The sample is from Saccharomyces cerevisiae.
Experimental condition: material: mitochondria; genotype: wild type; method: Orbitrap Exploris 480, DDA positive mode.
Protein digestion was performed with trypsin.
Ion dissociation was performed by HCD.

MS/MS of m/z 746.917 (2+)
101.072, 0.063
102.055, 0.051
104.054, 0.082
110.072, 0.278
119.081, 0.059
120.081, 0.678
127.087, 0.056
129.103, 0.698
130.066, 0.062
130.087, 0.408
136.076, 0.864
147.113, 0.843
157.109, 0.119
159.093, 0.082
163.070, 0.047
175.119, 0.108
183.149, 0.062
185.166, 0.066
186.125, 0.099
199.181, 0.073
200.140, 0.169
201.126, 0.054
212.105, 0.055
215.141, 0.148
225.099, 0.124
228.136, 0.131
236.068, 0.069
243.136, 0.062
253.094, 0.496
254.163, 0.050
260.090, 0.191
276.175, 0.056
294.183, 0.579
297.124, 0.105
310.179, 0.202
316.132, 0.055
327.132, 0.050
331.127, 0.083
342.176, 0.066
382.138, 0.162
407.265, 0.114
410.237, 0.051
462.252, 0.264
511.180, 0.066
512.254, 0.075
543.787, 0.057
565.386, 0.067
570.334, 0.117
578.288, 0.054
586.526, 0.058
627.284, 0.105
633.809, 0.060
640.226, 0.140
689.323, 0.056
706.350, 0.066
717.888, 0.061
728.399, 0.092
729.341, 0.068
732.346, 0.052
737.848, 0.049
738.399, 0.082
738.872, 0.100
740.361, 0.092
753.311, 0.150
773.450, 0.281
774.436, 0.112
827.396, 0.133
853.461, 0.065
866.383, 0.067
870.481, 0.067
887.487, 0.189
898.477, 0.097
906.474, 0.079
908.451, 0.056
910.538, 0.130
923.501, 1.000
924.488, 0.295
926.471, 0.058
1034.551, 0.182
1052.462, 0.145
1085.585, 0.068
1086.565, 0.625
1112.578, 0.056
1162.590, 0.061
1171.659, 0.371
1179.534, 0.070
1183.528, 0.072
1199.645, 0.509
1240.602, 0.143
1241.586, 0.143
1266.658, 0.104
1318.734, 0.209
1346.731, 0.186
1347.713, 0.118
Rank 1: RPVLVNEDYLFK (prob. 99%)
PTMs: none | Chemical formula: C70H109N17O19 | Intensity explained: 50% | Cleavages seen: 6 of 11 | Order taken from the database: R1-P2, V3-V5, N6-D8
Explained peaks: y1 (147.113), y2 (294.183), y3 (407.265), y4 (570.334), b2 (254.163), b5 (565.386), b8 (923.501), b8++ (462.252), b9 (1086.565), b9++ (543.787), b10 (1199.645), b11 (1346.731), y1-H2O (129.103), y1-NH3 (130.087), y2-H2O (276.175), b8-NH3 (906.474), a10 (1171.659), p-NH3++ (738.399), E immonium (102.055), F immonium (120.081), Y immonium (136.076)
Apparently also in the isolation window: DHEEELIDAMYK, 2+, precursor 746.84. Ions: b2 (253.094), y2 (310.179), b3 (382.138), b4 (511.180), y4 (512.254), y5 (627.284), b5 (640.226), b6 (753.311), b9 (1052.462)